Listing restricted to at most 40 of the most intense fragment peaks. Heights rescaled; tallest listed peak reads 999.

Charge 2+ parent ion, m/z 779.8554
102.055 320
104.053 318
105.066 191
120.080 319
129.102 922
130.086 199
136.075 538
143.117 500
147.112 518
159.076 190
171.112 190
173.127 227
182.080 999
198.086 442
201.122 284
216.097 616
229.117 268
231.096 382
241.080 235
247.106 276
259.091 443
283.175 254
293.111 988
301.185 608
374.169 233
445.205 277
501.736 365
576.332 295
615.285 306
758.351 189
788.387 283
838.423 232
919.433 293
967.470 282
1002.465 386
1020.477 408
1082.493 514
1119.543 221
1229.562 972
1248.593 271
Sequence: SQKPFEAMTVEEY
Assignment confidence: 0.99
Modifications: none
Formula: C69H103N15O24S
Theoretical neutral mass: 1557.7021 Da
Precursor error: -3.8 ppm
Matched intensity: 58%
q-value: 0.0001
Observed mass: 1557.696 Da
Termini: one end was not made by the enzyme
Ions assigned:
102.055 320 Imm-E
104.053 318 Imm-M
105.066 191 ?
120.080 319 Imm-F
129.102 922 ?
130.086 199 ?
136.075 538 Imm-Y
143.117 500 ?
147.112 518 ?
159.076 190 ?
171.112 190 ?
173.127 227 int. TV-CO
182.080 999 y1
198.086 442 b2-H2O
201.122 284 int. TV
216.097 616 b2
229.117 268 int. VE
231.096 382 int. EE-CO
241.080 235 int. EE-H2O
247.106 276 ?
259.091 443 int. EE
283.175 254 ?
293.111 988 y2-H2O
301.185 608 ?
374.169 233 int. PFE
445.205 277 int. PFEA
501.736 365 b9-H2O^2+
576.332 295 ?
615.285 306 ?
758.351 189 ?
788.387 283 b7
838.423 232 ?
919.433 293 b8
967.470 282 ?
1002.465 386 b9-H2O
1020.477 408 b9
1082.493 514 ?
1119.543 221 b10
1229.562 972 ?
1248.593 271 b11

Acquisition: Origin (species): Actinia fragacea. Peptides were produced with trypsin as the protease. Recorded with HCD fragmentation (instrument: Q Exactive HF).